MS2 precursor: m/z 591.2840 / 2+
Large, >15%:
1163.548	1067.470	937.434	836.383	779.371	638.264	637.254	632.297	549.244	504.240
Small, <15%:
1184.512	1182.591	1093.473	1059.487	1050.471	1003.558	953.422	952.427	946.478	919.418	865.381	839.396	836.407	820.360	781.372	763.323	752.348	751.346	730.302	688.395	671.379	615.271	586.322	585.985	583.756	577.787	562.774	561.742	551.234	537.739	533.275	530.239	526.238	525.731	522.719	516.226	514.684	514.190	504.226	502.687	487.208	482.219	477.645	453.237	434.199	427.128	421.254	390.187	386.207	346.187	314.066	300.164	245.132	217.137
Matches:
* LMTGFQNGGEK	confident
Elemental formula: C50H80N14O17S
Theoretical neutral mass: 1180.5547 Da
Matched intensity: 40%
Bonds covered: 5 of 10
Source protein: Aminopeptidase (CCNA_02933, A0A0H3CBT6)
Protein positions: 492-502
Precursor neutral mass: 1180.553 Da
Specificity: one end was not made by the enzyme
Order taken from the database: L1-M2, N7-K11
Fragment annotation: 504.240 y(5)+ | 632.297 y(6)+ | 779.371 y(7)+ | 390.187 y(7)++ | 836.383 y(8)+ | 937.434 y(9)+ | 245.132 b(2)+ | 487.208 y(5)-NH3+ | 615.271 y(6)-NH3+ | 919.418 y(9)-H2O+ | 1050.471 y(10)-H2O+ | 525.731 y(10)-H2O++ | 217.137 a(2)+ | 434.199 TGFQ internal | 526.238 y(10)-H2O++ 13C

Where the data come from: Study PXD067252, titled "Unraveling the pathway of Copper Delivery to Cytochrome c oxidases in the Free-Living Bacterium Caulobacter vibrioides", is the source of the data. Species of origin: Caulobacter vibrioides NA1000. The sample: strain: NA1000; material: whole cells. The digestion used trypsin. Mass spectrometer used: timsTOF Pro.